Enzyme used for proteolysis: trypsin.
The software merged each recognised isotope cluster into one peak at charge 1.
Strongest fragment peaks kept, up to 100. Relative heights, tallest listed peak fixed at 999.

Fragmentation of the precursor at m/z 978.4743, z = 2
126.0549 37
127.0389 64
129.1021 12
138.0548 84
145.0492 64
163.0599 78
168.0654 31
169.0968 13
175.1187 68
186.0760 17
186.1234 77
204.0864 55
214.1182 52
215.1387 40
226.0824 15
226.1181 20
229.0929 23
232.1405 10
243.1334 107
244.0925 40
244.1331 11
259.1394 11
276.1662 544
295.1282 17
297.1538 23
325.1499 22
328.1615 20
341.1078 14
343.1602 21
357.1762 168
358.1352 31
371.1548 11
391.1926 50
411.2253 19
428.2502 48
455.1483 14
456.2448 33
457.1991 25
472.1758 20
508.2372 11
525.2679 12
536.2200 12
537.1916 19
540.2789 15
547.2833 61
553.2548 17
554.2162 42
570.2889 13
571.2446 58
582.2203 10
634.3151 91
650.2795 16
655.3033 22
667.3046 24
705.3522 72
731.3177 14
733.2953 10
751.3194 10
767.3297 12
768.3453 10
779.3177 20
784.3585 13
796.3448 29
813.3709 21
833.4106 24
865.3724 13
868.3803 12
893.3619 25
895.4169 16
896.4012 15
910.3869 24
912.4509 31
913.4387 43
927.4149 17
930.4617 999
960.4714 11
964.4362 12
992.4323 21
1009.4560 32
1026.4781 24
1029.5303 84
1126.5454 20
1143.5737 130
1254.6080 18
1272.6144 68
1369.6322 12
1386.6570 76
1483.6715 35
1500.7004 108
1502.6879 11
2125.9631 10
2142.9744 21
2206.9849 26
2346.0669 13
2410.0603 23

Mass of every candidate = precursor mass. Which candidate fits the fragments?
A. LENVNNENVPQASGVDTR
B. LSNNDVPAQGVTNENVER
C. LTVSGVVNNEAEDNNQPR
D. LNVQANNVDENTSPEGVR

A = LENVNNENVPQASGVDTR. Count of matched b and y ions: 20 for A, 2 for B, 2 for C and 1 for D.

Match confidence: 99%
Explained peaks:
* 930.4617 = y9
* 276.1662 = y2
* 357.1762 = b3
* 1143.5737 = y11
* 1500.7004 = y14
* 243.1334 = b2
* 634.3151 = y6
* 1029.5303 = y10
* 186.1234 = internal NV-CO
* 1386.6570 = y13
* 705.3522 = y7
* 1272.6144 = y12
* 175.1187 = y1
* 547.2833 = y5
* 214.1182 = internal NV
* 391.1926 = y3
* 428.2502 = a4
* 913.4387 = y9-NH3
* 244.0925 = internal EN
* 215.1387 = a2
* 1483.6715 = y14-NH3
* 456.2448 = b4
* 1009.4560 = b9-NH3
* 358.1352 = internal NNE
* 912.4509 = y9-H2O
* 796.3448 = b7-NH3
* 910.3869 = b8-NH3
* 1026.4781 = b9
* 667.3046 = b6-NH3
* 833.4106 = y8
* 229.0929 = internal NN
* 297.1538 = internal PQA
* 325.1499 = internal ENV-H2O
* 813.3709 = b7
* 343.1602 = internal ENV
* 226.1181 = internal PQ
* 328.1615 = internal NVN
* 472.1758 = internal NNEN
* 1126.5454 = y11-NH3
* 1254.6080 = y12-H2O
* 553.2548 = b5-NH3
* 927.4149 = b8
* 226.0824 = internal EN-H2O
* 540.2789 = internal PQASGV
* 570.2889 = b5
* 1369.6322 = y13-NH3
* 259.1394 = y2-NH3